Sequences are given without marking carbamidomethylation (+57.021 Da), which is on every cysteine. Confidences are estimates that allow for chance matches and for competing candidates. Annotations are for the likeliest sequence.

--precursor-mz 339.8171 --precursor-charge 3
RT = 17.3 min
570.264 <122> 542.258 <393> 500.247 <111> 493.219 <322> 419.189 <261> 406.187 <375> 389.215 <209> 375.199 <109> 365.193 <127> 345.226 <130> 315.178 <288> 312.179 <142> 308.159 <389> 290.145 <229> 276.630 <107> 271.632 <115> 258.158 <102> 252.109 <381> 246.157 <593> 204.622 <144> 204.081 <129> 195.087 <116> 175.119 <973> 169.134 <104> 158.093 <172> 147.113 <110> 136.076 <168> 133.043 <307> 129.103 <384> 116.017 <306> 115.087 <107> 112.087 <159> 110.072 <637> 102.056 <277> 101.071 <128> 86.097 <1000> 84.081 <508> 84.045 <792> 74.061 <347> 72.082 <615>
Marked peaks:
86.097,imm L/I
175.119,y1
110.072,imm H
246.157,y2
252.109,b3
406.187,y3
493.219,y4
133.043,imm C(cam)
158.093,y1-NH3
112.087,imm R-NH3
365.193,b4
195.087,y3-NH3++
Best candidate: GGHLCSCAR [very high, 99%]
Chemical formula: C38H64N16O13S2 | Calculated mass: 1016.4280 Da | Mass error: +1.4 ppm | Intensity explained: 43% | Cleavages seen: 6 of 8 | Order taken from the database: G1-H3

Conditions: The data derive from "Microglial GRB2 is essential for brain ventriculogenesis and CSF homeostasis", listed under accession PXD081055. Sampled organism(s): Mus musculus. Conditions of this sample: material: whole brain; genotype: microglia-specific Grb2 knockout (Cx3cr1-Cre Grb2 fl/fl); health: hydrocephalus. Proteins were digested with trypsin. Spectra were recorded on Q Exactive Plus using HCD fragmentation.